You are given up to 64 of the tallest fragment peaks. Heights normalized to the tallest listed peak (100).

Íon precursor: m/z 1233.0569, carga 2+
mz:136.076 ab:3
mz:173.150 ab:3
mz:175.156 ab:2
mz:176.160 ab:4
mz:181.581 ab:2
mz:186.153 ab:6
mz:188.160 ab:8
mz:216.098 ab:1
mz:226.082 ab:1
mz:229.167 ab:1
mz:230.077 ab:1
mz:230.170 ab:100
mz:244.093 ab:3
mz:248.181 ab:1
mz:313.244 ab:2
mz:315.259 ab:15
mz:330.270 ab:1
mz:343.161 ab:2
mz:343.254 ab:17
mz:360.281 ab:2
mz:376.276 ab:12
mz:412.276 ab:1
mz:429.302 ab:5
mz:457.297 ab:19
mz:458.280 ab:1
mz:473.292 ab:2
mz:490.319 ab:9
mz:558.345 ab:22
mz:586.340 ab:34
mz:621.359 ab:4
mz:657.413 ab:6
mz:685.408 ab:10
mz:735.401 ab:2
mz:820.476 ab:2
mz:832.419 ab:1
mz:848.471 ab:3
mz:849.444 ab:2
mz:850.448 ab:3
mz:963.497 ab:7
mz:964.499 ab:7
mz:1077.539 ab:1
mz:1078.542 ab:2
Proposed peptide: [TMT6plex]-LNEVYDNQS[Phospho]EDNNMNK[TMT6plex] (99%)
PTMs: a TMT 6/10/11-plex tag on the N-terminus, phosphorylation on S9 and a TMT 6/10/11-plex tag on K16; Elemental formula: C93[13C]8H160N25[15N]2O40PS; Calculated monoisotopic mass: 2464.0983 Da; Matched intensity: 88%; Cleavages seen: 12 of 15; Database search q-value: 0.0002; Taxon: Plasmodium falciparum; Observed mass: 2464.099 Da; Order taken from the database: Q8-D11
Explained peaks: 136.08 = imm Y, 216.10 = int NE-CO, 226.08 = int NE-H2O, 230.08 = int DN, 230.17 = whole tag, 244.09 = int NE, 315.26 = a1, 343.16 = int NEV, 343.25 = b1, 376.28 = y1, 429.30 = a2, 457.30 = b2, 473.29 = y2-NH3, 490.32 = y2, 558.35 = a3, 586.34 = b3, 621.36 = y3, 657.41 = a4, 685.41 = b4, 735.40 = y4, 820.48 = a5, 832.42 = y5-NH3, 848.47 = b5, 849.44 = y5, 963.50 = b6, 964.50 = b6 M+1, 1077.54 = b7

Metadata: The specimen is from Plasmodium falciparum 3D7. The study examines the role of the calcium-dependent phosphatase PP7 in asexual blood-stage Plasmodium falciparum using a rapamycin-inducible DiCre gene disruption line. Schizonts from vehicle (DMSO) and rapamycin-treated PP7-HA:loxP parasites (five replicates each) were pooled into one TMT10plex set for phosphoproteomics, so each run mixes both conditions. The sample: strain: 3D7 DiCre PP7-HA:loxP; material: schizonts (saponin-lysed parasite pellet); medium: RPMI 1640 with Albumax II in human erythrocytes; extract: SMOAC phosphopeptide enrichment, basic reversed-phase fractionation; tmt channels: vehicle (DMSO) vs rapamycin-induced PP7 disruption, 5 each; fraction: fraction 4. Proteins were subjected to digestion with trypsin. The instrument in this experiment was Orbitrap Eclipse; ions were fragmented by HCD.